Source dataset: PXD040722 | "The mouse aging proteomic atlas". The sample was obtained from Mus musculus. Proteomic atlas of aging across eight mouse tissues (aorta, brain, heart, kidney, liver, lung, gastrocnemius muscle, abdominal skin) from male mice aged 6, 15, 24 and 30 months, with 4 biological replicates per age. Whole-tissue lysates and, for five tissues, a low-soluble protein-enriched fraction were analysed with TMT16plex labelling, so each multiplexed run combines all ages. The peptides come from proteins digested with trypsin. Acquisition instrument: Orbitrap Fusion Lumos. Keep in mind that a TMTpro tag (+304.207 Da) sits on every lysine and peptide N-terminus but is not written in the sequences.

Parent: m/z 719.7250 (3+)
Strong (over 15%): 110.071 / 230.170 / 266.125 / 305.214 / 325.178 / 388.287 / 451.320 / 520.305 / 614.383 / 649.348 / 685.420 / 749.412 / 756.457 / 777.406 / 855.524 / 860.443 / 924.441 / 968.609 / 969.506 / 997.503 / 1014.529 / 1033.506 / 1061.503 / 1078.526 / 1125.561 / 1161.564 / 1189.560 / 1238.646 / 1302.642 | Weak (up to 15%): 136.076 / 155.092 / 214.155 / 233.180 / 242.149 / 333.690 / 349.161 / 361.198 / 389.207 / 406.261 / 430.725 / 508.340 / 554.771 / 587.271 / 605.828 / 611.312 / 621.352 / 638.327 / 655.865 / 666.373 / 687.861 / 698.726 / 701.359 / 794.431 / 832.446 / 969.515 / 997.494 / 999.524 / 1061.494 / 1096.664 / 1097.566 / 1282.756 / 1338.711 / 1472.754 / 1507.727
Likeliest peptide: TNEQM(ox)HQLVAAYK
How sure: 99%
Close rivals: none
Mods: oxidation on M5; Elemental formula: C82[13C]14H155N21[15N]4O28S; Share of listed intensity explained: 74%; Backbone bonds with an ion: 12 of 12; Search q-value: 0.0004; Observed mass: 2156.153 Da; Residues the ladder does not order: none
Identified fragments: 110.071 = imm. H | 136.076 = imm. Y | 214.155 = QL-CO internal | 242.149 = QL internal | 266.125 = HQ internal | 305.214 = intact tag | 406.261 = b1 | 451.320 = y1 | 520.305 = b2 | 614.383 = y2 | 621.352 = a3 | 649.348 = b3 | 685.420 = y3 | 701.359 = b9^2 | 749.412 = a4 | 756.457 = y4 | 777.406 = b4 | 855.524 = y5 | 860.443 = b5-CH4SO | 924.441 = b5 | 968.609 = y6 | 997.503 = b6-CH4SO | 1033.506 = a6 | 1061.503 = b6 | 1096.664 = y7 | 1125.561 = b7-CH4SO | 1161.564 = a7 | 1189.560 = b7 | 1238.646 = b8-CH4SO | 1302.642 = b8 | 1472.754 = b10